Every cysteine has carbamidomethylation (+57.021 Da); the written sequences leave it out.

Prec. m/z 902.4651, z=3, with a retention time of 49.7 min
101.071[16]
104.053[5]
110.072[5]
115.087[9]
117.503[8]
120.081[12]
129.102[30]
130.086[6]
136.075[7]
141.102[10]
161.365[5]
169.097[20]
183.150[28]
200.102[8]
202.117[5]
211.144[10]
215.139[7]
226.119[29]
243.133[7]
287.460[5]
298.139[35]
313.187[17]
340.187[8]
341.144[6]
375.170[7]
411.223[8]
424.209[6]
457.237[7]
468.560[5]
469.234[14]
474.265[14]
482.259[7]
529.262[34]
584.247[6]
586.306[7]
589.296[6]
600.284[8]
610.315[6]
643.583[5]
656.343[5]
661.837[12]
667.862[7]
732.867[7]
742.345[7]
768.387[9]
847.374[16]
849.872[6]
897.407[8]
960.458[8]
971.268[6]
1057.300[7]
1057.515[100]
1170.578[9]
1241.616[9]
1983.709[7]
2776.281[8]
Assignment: MKDPQPAELAQLAAALPIEEDQQAK - highly likely
Chemical formula: C117H193N31O40S | Calculated mass: 2704.3742 Da | Mass error: -0.3 ppm | Matched intensity: 62% | Bond coverage: 11 of 24 | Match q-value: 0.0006 | Stretches of unproven order: M1-D3, P4-Q5, P6-E8, L9-L12, Q22-K25
Explained peaks:
y4: 474.265
y5: 589.296
y7: 847.374
y8: 960.458
y9: 1057.515
y9^2+: 529.262
y10: 1170.578
y11: 1241.616
b3: 375.170
b5: 600.284
b8: 897.407
b12^2+: 661.837
b14^2+: 732.867
b15^2+: 768.387
y1-H2O: 129.102
y1-NH3: 130.086
y4-NH3: 457.237
internal PAE: 298.139
internal LAQ: 313.187
internal PIE: 340.187
internal DPQ: 341.144
internal PAEL: 411.223
internal KDPQ: 469.234
internal PAELA: 482.259
internal PAELAQ: 610.315
Imm-Q: 101.071
Imm-M: 104.053

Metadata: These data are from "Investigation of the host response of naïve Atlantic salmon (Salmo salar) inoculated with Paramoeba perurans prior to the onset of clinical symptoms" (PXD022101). Sample origin: Salmo salar. Sample details: material: blood serum. The protease used was trypsin. Instrument and fragmentation method: Q Exactive, HCD.